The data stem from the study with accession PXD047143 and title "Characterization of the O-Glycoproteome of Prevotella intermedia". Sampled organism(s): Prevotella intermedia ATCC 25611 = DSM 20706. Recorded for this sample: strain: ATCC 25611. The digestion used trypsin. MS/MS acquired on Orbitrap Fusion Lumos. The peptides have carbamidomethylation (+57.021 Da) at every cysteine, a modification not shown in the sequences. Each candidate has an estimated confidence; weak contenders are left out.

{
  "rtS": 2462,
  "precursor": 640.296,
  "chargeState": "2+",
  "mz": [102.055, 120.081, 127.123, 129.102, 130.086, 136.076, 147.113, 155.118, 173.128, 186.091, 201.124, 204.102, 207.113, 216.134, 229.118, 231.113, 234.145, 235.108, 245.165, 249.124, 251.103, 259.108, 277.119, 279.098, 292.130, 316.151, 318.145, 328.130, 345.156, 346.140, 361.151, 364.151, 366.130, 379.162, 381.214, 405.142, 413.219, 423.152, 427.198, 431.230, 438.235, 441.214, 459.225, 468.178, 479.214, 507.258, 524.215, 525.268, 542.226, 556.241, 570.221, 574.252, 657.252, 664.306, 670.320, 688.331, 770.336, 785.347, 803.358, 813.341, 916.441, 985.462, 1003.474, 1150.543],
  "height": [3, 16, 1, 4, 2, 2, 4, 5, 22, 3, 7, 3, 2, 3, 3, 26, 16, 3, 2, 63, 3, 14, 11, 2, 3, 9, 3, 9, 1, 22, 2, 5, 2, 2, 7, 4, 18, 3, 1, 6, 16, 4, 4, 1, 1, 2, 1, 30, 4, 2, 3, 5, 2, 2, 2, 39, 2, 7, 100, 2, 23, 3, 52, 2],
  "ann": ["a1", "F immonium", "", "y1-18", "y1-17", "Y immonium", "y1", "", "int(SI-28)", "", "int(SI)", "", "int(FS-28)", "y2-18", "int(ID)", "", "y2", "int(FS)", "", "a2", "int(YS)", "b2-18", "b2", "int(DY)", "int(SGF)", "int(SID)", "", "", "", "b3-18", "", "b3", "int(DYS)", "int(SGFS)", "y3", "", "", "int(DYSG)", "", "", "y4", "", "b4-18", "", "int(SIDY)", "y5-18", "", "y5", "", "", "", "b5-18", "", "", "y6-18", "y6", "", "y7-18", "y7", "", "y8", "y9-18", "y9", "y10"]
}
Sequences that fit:
1) EFSIDYSGFSK (confidence 99%)
Mods: none
Elemental formula: C59H82N12O20